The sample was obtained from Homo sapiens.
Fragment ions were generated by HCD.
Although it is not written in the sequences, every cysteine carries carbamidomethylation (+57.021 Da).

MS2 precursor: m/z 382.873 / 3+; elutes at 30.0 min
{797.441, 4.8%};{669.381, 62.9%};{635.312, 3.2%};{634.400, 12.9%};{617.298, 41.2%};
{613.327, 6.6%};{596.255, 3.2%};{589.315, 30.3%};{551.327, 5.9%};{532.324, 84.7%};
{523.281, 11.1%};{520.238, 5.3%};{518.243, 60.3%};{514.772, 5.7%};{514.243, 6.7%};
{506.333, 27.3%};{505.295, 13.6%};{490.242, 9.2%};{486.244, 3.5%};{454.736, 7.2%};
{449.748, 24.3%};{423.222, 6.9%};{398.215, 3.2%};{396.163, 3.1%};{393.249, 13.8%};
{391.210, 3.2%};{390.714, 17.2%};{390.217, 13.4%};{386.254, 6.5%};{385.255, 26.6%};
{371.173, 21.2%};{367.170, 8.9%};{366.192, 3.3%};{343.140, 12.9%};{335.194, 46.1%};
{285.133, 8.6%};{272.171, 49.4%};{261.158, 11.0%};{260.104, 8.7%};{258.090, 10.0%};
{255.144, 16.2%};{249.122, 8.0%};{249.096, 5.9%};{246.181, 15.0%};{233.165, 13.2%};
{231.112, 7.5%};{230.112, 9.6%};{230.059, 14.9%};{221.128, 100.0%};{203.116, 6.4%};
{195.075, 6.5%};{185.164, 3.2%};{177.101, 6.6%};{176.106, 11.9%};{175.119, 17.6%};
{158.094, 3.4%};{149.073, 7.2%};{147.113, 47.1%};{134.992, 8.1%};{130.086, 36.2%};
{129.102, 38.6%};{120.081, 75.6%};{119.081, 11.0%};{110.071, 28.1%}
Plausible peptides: {"TFTQHFIPR": "99%"}
Modified residues: none
Elemental formula: C54H79N15O13
Calculated mass: 1145.5982 Da
Cleavages seen: 8 of 8
Source protein: Calcium-binding and coiled-coil domain-containing protein 2 (CALCOCO2, Q13137)
Protein positions: 43-51
Species: Homo sapiens
Order not shown by the fragments: none
Explained peaks:
{797.441, 4.8%} [y6];{669.381, 62.9%} [y5];{635.312, 3.2%} [?];{634.400, 12.9%} [?];{617.298, 41.2%} [?];
{613.327, 6.6%} [?];{596.255, 3.2%} [?];{589.315, 30.3%} [?];{551.327, 5.9%} [?];{532.324, 84.7%} [y4];
{523.281, 11.1%} [y8^2];{520.238, 5.3%} [?];{518.243, 60.3%} [?];{514.772, 5.7%} [y8-NH3^2];{514.243, 6.7%} [int(FTQH)];
{506.333, 27.3%} [?];{505.295, 13.6%} [?];{490.242, 9.2%} [?];{486.244, 3.5%} [?];{454.736, 7.2%} [?];
{449.748, 24.3%} [y7^2];{423.222, 6.9%} [?];{398.215, 3.2%} [int(HFI)];{396.163, 3.1%} [?];{393.249, 13.8%} [?];
{391.210, 3.2%} [?];{390.714, 17.2%} [y6-NH3^2];{390.217, 13.4%} [?];{386.254, 6.5%} [?];{385.255, 26.6%} [y3];
{371.173, 21.2%} [?];{367.170, 8.9%} [int(TQH)];{366.192, 3.3%} [?];{343.140, 12.9%} [?];{335.194, 46.1%} [y5^2];
{285.133, 8.6%} [int(HF)];{272.171, 49.4%} [y2];{261.158, 11.0%} [int(FI)];{260.104, 8.7%} [?];{258.090, 10.0%} [?];
{255.144, 16.2%} [y2-NH3];{249.122, 8.0%} [b2];{249.096, 5.9%} [?];{246.181, 15.0%} [?];{233.165, 13.2%} [int(FI-CO)];
{231.112, 7.5%} [b2-H2O];{230.112, 9.6%} [int(TQ)];{230.059, 14.9%} [?];{221.128, 100.0%} [a2];{203.116, 6.4%} [?];
{195.075, 6.5%} [?];{185.164, 3.2%} [?];{177.101, 6.6%} [?];{176.106, 11.9%} [?];{175.119, 17.6%} [y1];
{158.094, 3.4%} [y1-NH3];{149.073, 7.2%} [?];{147.113, 47.1%} [?];{134.992, 8.1%} [?];{130.086, 36.2%} [?];
{129.102, 38.6%} [?];{120.081, 75.6%} [F immonium];{119.081, 11.0%} [?];{110.071, 28.1%} [H immonium]